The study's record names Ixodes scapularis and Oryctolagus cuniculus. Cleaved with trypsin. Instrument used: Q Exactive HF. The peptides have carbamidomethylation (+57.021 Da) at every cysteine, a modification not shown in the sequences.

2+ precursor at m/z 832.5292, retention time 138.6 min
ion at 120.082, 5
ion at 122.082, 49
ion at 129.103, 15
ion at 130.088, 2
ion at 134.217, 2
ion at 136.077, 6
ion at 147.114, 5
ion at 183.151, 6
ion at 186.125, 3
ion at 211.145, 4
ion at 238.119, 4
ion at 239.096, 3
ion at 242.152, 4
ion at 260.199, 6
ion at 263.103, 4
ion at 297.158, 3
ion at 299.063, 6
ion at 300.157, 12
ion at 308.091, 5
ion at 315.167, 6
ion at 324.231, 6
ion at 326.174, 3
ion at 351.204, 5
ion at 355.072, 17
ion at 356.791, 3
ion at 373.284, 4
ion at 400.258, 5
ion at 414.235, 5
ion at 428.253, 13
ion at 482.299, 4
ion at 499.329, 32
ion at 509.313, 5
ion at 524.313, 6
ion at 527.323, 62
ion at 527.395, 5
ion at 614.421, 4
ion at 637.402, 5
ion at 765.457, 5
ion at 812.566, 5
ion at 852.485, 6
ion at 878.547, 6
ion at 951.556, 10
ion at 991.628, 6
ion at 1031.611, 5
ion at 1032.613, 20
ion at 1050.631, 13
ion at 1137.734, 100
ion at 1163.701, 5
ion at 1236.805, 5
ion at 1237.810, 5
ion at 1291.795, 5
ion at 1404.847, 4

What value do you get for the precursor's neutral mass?
Evaluating 2 × (m/z − 1.00728) gives 1663.044 Da.

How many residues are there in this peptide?
Its length is 15 residues.

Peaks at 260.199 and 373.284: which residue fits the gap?
Subtraction gives 113.085, which matches the residue mass of leucine or isoleucine (L/I) (113.084).

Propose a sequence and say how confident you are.
KGELVPLDVVLQLLK
How sure: confident, 99%

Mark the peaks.
y1-H2O	129.10
y1-NH3	130.09
y1	147.11
internal PL-CO	183.15
b2	186.13
internal PL	211.15
internal LQ	242.15
y2	260.20
b3-H2O	297.16
internal GEL	300.16
b3	315.17
internal PLD	326.17
y3	373.28
a4	400.26
b4	428.25
a5	499.33
b5-H2O	509.31
internal PLDVV	524.31
b5	527.32
y5	614.42
y7	812.57
b8	852.49
b9	951.56
b10-H2O	1032.61
b10	1050.63
y10	1137.73
b11	1163.70
y11	1236.81
y11 13C	1237.81
b12	1291.80
b13	1404.85